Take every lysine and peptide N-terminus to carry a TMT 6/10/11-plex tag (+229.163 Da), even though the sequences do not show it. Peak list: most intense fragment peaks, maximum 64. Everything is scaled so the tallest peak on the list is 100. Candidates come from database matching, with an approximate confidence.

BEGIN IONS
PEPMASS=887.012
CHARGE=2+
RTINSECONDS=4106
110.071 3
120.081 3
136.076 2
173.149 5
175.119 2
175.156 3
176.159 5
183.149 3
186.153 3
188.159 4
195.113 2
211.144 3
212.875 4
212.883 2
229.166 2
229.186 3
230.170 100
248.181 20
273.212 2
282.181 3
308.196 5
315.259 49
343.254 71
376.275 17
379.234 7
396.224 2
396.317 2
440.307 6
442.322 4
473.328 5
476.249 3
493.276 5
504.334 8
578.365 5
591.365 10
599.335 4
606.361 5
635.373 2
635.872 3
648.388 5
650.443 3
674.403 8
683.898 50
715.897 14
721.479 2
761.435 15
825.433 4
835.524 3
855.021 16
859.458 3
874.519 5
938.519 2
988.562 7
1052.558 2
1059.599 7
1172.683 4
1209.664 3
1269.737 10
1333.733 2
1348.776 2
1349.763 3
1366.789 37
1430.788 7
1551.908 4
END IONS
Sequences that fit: {"LPPLANLSM[Oxidation]SQK": "99%"}
Theoretical neutral mass: 1772.0272 Da
Explained intensity: 80%
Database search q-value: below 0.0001
Observed mass: 1772.009 Da
Labelled peaks:
230.170  whole tag
343.254  b1
683.898  y11-CH4SO++
315.259  a1
1366.789  y11-CH4SO
376.275  y1
855.021  precursor-CH4SO++
761.435  y5-CH4SO
715.897  y11++
1269.737  y10-CH4SO
591.365  y3
674.403  y4-CH4SO
504.334  y2
988.562  y7-CH4SO
1059.599  y8-CH4SO
379.234  int. PPLA
1430.788  y11
440.307  b2
308.196  int. PPL
874.519  y6-CH4SO
606.361  int. PPLANL
493.276  int. PPLAN
825.433  y5
1172.683  y9-CH4SO
835.524  b6
282.181  int. PLA
650.443  b4
1052.558  y7
721.479  b5
1333.733  y10
938.519  y6
396.224  int. PLAN

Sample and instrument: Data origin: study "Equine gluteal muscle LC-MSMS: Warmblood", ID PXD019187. Sample from Equus caballus. Sample details: strain: Warmblood; material: gluteus medius muscle; mixed groups: myofibrillar myopathy and control horses in one TMT10 set; extract: RIPA buffer protein extract, tryptic peptides. Proteolytic enzyme: trypsin. Measured on Q Exactive HF.